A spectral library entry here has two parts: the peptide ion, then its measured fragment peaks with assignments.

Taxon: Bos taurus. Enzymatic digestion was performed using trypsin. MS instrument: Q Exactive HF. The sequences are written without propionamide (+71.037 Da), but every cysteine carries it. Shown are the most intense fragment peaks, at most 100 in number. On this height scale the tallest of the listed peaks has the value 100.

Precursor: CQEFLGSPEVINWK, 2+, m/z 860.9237
> (120.081,24) "F immonium"
> (129.103,18) "y1-H2O"
> (130.032,28)
> (145.097,23)
> (147.058,47) "a1"
> (181.061,19)
> (192.080,64)
> (198.088,17)
> (241.568,16)
> (297.552,15)
> (303.111,85) "b2"
> (303.558,35)
> (324.118,22)
> (333.192,26) "y2"
> (337.786,16)
> (350.659,17)
> (432.153,74) "b3"
> (447.233,60) "y3"
> (560.314,34) "y4"
> (579.222,27) "b4"
> (715.371,18)
> (885.481,41) "y7"
> (886.478,44) "y7+i"
> (945.595,26)
> (972.505,24) "y8"
> (1029.536,100) "y9"
> (1030.526,50)
> (1093.389,20)
> (1142.610,47) "y10"
> (1288.223,17)
> (1290.691,23)
> (1418.732,28) "y12"
> (1675.966,20)
> (1676.517,25)
ID confidence: 99%